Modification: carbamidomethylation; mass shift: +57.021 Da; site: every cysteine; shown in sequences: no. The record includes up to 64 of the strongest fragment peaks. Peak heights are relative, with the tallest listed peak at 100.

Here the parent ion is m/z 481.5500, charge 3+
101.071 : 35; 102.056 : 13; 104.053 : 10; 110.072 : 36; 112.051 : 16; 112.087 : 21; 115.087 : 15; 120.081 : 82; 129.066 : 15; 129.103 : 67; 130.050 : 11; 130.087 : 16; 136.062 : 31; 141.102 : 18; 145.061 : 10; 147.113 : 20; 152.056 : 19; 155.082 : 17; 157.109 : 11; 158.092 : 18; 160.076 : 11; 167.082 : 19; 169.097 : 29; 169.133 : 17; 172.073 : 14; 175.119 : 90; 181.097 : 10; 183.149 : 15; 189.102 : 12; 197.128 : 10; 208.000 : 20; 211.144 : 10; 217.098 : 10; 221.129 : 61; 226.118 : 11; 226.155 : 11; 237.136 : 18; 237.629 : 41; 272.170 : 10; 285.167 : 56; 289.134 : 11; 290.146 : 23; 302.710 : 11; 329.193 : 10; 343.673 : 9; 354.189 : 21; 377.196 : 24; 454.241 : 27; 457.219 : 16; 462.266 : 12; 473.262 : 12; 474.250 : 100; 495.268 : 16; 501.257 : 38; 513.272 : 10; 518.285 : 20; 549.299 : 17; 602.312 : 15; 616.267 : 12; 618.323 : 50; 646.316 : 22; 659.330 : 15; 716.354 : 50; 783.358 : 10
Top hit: RQS[Phospho]FQGGGAPAMR (confidence 99%)
Calculated mass: 1441.6286 Da | Error: -0.3 ppm | Cleavages seen: 7 of 12 | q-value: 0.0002 | Protein match: Zn(2)-C6 fungal-type domain-containing protein (NCU04663, Q7S3B2) | Position in protein: 698-710 | Observed mass: 1441.628 Da
Matched peaks: 101.071 -> immonium Q, 104.053 -> immonium M, 112.087 -> immonium R-NH3, 120.081 -> immonium F, 129.066 -> int(GA), 141.102 -> int(AP-CO), 157.109 -> y1-H2O, 158.092 -> y1-NH3, 169.097 -> int(AP), 172.073 -> int(GGG), 175.119 -> y1, 189.102 -> y3++, 226.118 -> int(GAP), 237.629 -> y4++, 285.167 -> b2, 289.134 -> y2-NH3, 343.673 -> b6-H3PO4++, 354.189 -> b3-H3PO4, 377.196 -> y3, 457.219 -> y4-NH3, 474.250 -> y4, 501.257 -> b4-H3PO4, 602.312 -> y6, 659.330 -> y7, 716.354 -> y8

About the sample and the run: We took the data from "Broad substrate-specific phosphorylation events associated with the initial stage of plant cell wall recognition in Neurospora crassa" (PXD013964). Source species: Neurospora crassa. Recorded for this sample: strain: FGSC 2489; genotype: wild type; medium: Vogel's salts, pre-grown on 2% sucrose; treatment: D-glucose; dose: 2 mM; time: 2 minute; extract: IMAC phosphopeptide enrichment. Protein cleavage by trypsin. Recorded on Q Exactive.